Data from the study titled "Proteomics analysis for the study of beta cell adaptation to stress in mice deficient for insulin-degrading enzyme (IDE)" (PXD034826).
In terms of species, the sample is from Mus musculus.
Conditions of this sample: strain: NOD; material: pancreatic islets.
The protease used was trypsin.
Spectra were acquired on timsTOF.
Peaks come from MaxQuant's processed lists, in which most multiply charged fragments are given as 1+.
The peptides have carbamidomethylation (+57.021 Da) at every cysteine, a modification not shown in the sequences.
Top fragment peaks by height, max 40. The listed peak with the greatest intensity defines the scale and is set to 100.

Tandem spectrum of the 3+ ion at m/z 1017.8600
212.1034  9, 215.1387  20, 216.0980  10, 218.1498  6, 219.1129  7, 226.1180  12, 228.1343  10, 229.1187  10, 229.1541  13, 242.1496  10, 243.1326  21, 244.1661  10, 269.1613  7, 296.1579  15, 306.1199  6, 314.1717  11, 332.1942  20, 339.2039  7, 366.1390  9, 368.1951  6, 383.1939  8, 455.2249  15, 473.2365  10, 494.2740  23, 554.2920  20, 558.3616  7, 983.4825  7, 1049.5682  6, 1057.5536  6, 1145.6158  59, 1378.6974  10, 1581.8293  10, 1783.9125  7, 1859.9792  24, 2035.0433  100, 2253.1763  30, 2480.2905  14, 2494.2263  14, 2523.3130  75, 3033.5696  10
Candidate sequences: {"ELASQPDVDGFLVGGASLKPEFVDIINAK + a sodium ion in place of a proton (+21.982 Da) (site open)": "about even"}
Neutral mass: 3050.558 Da
Peaks accounted for:
- 218.1498: y2+
- 332.1942: y3+
- 558.3616: y5+
- 1145.6158: y10+
- 2523.3130: y24+
- 243.1326: b2+
- 314.1717: b3+
- 2494.2263: b24+
- 296.1579: b3-H2O+
- 383.1939: b4-H2O+
- 215.1387: a2+
- 216.0980: GAS internal
- 473.2365: PEFV internal